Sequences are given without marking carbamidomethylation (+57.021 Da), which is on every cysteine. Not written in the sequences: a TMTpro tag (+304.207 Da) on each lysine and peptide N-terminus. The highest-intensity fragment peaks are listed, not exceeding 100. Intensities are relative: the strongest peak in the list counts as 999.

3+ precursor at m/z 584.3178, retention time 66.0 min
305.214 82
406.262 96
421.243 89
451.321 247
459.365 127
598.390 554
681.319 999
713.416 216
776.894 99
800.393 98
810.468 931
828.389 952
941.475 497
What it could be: {"TCDFLPDFK": 0.99}
PTMs: only the fixed ones | Monoisotopic mass: 1749.9257 Da | Precursor mass error: +3.4 ppm | Backbone bonds with an ion: 7 of 8 | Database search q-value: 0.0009 | Source protein: Serpin B8 (SERPINB8, P50452) | Organism: Homo sapiens | Residues whose order the peaks leave open: C2-D3
Explained peaks: 451.321 -> y1, 598.390 -> y2, 713.416 -> y3, 810.468 -> y4, 406.262 -> b1, 681.319 -> b3, 828.389 -> b4, 941.475 -> b5, 800.393 -> a4, 305.214 -> intact tag

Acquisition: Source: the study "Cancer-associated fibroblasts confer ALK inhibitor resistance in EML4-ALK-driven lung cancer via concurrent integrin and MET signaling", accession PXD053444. The sample comes from Homo sapiens. Enzyme used for proteolysis: trypsin. Which instrument? Q Exactive.